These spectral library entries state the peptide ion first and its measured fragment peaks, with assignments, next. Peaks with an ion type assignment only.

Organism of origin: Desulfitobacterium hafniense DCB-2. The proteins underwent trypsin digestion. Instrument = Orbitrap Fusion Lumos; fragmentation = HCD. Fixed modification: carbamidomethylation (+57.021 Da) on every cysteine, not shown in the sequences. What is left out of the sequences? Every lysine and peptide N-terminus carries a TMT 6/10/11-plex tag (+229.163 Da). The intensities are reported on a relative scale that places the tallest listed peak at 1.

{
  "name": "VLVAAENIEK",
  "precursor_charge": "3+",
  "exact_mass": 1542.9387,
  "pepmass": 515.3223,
  "mz": [102.06,173.09,201.09,226.08,230.17,244.09,301.25,315.13,329.24,376.28,414.33,442.33,487.31,505.32,513.40,541.39,584.44,612.43,618.41,655.47,683.47,715.42,732.45,784.52,812.51,844.47,898.56,926.56],
  "height": [0.117,0.035,0.076,0.084,0.288,0.049,0.077,0.024,0.227,0.578,0.029,0.444,0.165,1.000,0.061,0.654,0.031,0.868,0.166,0.036,0.490,0.070,0.104,0.045,0.332,0.042,0.038,0.196],
  "ion": ["Imm-E","internal AE-CO","internal AE","internal EN-H2O","tag ion","internal EN","a1","internal AEN","b1","y1","a2","b2","y2-H2O","y2","a3","b3","a4","b4","y3","a5","b5","y4-NH3","y4","a6","b6","y5-NH3","a7","b7"]
}
Certainty: very strong